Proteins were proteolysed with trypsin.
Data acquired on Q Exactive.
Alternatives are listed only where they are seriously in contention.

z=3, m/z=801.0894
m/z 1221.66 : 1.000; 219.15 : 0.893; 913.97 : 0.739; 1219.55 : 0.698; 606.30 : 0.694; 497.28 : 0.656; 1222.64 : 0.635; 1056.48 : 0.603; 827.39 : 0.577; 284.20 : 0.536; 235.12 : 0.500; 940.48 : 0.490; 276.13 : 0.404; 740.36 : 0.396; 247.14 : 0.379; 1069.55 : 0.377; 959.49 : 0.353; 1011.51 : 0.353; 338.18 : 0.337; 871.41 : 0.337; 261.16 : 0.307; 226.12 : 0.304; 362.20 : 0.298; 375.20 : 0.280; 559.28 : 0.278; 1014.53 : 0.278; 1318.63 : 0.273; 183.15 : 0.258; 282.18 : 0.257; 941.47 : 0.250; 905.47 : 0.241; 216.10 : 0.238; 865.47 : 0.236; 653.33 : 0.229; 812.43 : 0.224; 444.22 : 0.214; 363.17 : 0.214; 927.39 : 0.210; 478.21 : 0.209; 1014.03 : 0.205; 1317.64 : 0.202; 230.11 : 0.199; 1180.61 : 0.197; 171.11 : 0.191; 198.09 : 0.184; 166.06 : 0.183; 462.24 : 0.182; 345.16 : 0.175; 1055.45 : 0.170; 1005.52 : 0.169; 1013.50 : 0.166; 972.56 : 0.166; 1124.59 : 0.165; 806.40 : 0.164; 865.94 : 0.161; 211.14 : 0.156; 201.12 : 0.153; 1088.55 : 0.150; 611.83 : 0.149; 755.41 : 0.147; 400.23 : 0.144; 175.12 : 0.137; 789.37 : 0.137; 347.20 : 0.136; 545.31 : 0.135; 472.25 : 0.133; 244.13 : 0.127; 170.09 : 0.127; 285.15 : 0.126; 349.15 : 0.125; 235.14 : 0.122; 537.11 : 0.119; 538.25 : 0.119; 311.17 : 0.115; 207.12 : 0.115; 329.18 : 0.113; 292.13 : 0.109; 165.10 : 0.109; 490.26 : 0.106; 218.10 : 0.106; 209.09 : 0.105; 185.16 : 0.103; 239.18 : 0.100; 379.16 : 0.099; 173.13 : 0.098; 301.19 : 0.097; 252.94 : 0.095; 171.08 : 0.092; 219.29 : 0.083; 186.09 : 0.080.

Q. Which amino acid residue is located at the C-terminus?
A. Lysine [K].

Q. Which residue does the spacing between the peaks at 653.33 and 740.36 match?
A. Gap: 87.03 | Match: serine (S) | Residue mass: 87.03

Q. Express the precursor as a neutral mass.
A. 2400.246 Da, calculated as (m/z − 1.00728) × 3.

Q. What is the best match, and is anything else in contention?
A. VFQSLPHENKPLALSSYQTNK
Conf.: very strong

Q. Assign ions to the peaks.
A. 219.15: a2 | 244.13: y2-NH3 | 247.14: b2 | 261.16: y2 | 282.18: PLA internal | 311.17: QSL-H2O internal | 329.18: QSL internal | 345.16: FQS-H2O internal | 347.20: a3 | 362.20: y3 | 363.17: FQS internal | 375.20: b3 | 379.16: SYQ internal | 444.22: b4-H2O | 462.24: b4 | 472.25: y4-H2O | 478.21: PHEN internal | 490.26: y4 | 606.30: PHENK internal | 653.33: y5 | 740.36: y6 | 827.39: y7 | 905.47: y16-NH3++ | 913.97: y16++ | 940.48: y8 | 1005.52: y18-NH3++ | 1011.51: y9 | 1014.03: y18++ | 1014.53: y18++ M+1 | 1069.55: y19-NH3++ | 1124.59: y10 | 1180.61: b10 | 1221.66: y11

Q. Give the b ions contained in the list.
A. b2, b3, b4 and b10.

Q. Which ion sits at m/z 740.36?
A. Ion y6 is the peak at m/z 740.36: the last 6 residues (SYQTNK), charge 1+.

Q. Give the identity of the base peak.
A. The peak at m/z 1221.66 is the ion y11, which here means the last 11 residues (PLALSSYQTNK), charge 1+.

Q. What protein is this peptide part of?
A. Cystatin B (CSTB, A0A8C0PP51), residues 69 to 89.